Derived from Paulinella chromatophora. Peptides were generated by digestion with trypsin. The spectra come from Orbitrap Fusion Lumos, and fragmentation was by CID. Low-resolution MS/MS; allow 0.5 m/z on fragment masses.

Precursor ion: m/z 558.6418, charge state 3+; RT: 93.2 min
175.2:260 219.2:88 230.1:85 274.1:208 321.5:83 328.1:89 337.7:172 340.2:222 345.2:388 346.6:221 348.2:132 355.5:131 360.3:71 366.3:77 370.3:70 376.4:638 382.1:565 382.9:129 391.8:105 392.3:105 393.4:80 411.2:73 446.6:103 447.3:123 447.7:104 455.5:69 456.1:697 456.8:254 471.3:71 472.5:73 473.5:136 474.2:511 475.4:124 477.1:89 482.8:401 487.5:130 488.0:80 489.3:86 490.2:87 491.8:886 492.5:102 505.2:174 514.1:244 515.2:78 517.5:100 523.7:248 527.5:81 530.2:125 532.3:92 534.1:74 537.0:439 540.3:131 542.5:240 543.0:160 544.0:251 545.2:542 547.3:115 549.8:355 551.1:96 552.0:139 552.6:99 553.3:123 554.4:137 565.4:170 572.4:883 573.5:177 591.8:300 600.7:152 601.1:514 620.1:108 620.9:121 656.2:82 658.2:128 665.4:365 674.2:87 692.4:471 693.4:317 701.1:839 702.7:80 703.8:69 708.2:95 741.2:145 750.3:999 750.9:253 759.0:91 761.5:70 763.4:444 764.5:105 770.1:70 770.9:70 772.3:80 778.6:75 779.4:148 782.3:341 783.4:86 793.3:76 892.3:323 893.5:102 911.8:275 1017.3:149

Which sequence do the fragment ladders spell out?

The precursor appears at m/z 558.6418 with charge 3+; its neutral mass is 1672.904 Da.

y series (read from the C-terminus; start 19.018, water plus a proton):
y1 175.2: +156.2 = R
y2 274.1: +98.9 = V
y3 345.2: +71.1 = A
y4 474.2: +129.0 = E
y5 545.2: +71.0 = A
y6 692.4: +147.2 = a mass that would fit F, or M(+15.99)
y7 763.4: +71.0 = A
y8 892.3: +128.9 = E
The last y ion falls 781.6 short of MH+, which corresponds to an unresolved gap

b series, read from the N-terminus, beginning at a proton (1.007):
b? 471.3: +470.3 = possibly L/I + Q, after taking off the terminal +229.16
b? 572.4: +101.1 = T
b? 782.3: +209.9 = possibly L/I + P

These steps get as far as <470.3>T<209.9>EA<147.2>AEAVR, leaving the gaps open.

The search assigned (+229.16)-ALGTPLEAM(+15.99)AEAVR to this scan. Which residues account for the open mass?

Gap 470.3 -> (+229.16)-ALG (470.306)
Gap 209.9 -> PL (210.137)
Gap 147.2 -> M(+15.99) (147.035)
Calculated mass 1672.902 Da; observed 1672.904 Da.

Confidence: 99%
Fragment matches:
mz,ion
175.2,y(1)
274.1,y(2)
345.2,y(3)
382.1,y(7)^2
446.6,y(8)^2
456.1,b(7)^2
471.3,b(3)
474.2,y(4)
475.4,y(4) 13C
482.8,b(8)-H2O^2
491.8,b(8)^2
545.2,y(5)
552.0,y(10)^2
554.4,b(4)-H2O
565.4,b(9)^2
572.4,b(4)
573.5,b(4) 13C
591.8,b(10)-H2O^2
601.1,b(10)^2
665.4,b(11)^2
692.4,y(6)
701.1,b(12)^2
750.3,b(13)^2
763.4,y(7)
782.3,b(6)
783.4,b(6) 13C
892.3,y(8)
893.5,y(8) 13C